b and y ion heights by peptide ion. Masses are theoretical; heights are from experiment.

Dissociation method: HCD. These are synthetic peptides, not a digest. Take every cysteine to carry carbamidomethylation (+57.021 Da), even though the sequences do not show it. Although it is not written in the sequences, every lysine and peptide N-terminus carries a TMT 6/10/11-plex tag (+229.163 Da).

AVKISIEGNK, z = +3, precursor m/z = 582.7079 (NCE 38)
301.207/0.36 [b1]
376.276/0.36 [y1]
379.270/0.38 [b3(2+)]
400.276/0.26 [b2]
435.812/0.42 [b4(2+)]
479.328/1.00 [b5(2+)]
490.319/0.13 [y2]
535.871/0.28 [b6(2+)]
547.340/0.77 [y3]
600.392/0.66 [b7(2+)]
628.903/0.21 [b8(2+)]
673.924/0.25 [y8(2+)]
676.383/0.62 [y4]
685.924/0.21 [b9(2+)]
723.458/0.32 [y9(2+)]
757.534/0.08 [b3]
789.467/0.26 [y5]
876.499/0.47 [y6]
989.583/0.25 [y7]
1199.776/0.06 [b7]

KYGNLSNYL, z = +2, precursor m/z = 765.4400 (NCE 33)
295.165/0.10 [y2]
409.208/0.01 [y3]
461.282/0.16 [b4(2+)]
517.824/0.22 [b5(2+)]
561.340/0.32 [b6(2+)]
587.428/0.06 [b1]
618.361/1.00 [b7(2+)]
699.893/0.41 [b8(2+)]
750.491/0.02 [b2]
807.513/0.01 [b3]
921.556/0.04 [b4]
1034.640/0.03 [b5]
1121.672/0.03 [b6]
1235.715/0.04 [b7]

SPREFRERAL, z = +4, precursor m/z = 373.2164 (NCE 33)
132.102/0.17 [y1]
203.139/0.04 [y2]
285.682/0.50 [b3(2+)]
317.202/1.00 [b1]
334.861/0.12 [b6(3+)]
350.203/0.58 [b4(2+)]
359.240/0.12 [y3]
377.875/0.12 [b7(3+)]
391.888/0.12 [y9(3+)]
396.230/0.96 [y6(2+)]
423.737/0.12 [b5(2+)]
429.909/0.12 [b8(3+)]
453.588/0.04 [b9(3+)]
460.751/0.50 [y7(2+)]
488.283/0.21 [y4]
566.309/0.12 [b7(2+)]

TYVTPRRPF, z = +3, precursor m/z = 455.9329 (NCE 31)
263.139/0.16 [y2]
331.218/0.11 [b1]
336.701/0.12 [y5(2+)]
387.224/0.03 [y6(2+)]
419.240/0.06 [y3]
474.279/0.05 [b6(2+)]
494.281/1.00 [b2]
518.290/0.08 [y8(2+)]
552.330/0.09 [b7(2+)]
575.341/0.03 [y4]
593.350/0.70 [b3]
672.394/0.02 [y5]
694.397/0.09 [b4]

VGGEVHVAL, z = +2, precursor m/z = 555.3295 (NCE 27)
302.207/0.02 [y3]
404.729/1.00 [b6(2+)]
439.266/0.02 [y4]
454.264/0.62 [b7(2+)]
489.782/0.42 [b8(2+)]
538.335/0.02 [y5]
572.324/0.04 [b4]
671.393/0.10 [b5]
808.451/0.03 [b6]

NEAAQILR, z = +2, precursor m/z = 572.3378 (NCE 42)
175.119/0.82 [y1]
288.203/0.12 [y2]
344.213/0.17 [b1]
401.287/0.06 [y3]
473.256/0.42 [b2]
529.346/0.05 [y4]
544.293/0.57 [b3]
600.383/0.08 [y5]
615.330/0.73 [b4]
671.420/0.27 [y6]
743.389/1.00 [b5]
800.462/0.13 [y7]
856.473/0.19 [b6]

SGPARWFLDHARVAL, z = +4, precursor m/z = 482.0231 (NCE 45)
132.102/0.18 [y1]
203.139/0.08 [y2]
317.202/0.19 [b1]
333.706/0.11 [y6(2+)]
349.711/0.94 [b5(2+)]
374.224/0.87 [b2]
442.751/0.24 [b6(2+)]
458.309/0.18 [y4]
466.249/0.05 [b10(3+)]
516.285/0.38 [b7(2+)]
529.346/0.82 [y5]
541.962/0.04 [b12(3+)]
542.314/0.22 [b4]
572.827/0.09 [b8(2+)]
630.340/1.00 [b9(2+)]
666.405/0.30 [y6]
698.415/0.03 [b5]
698.870/0.05 [b10(2+)]
734.388/0.05 [b11(2+)]
781.432/0.12 [y7]
1031.562/0.05 [b7]

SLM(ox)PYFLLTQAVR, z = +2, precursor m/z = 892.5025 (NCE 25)
175.119/0.33 [y1]
317.202/0.33 [b1]
430.286/0.33 [b2]
577.322/1.00 [b3]
1207.683/1.00 [y10]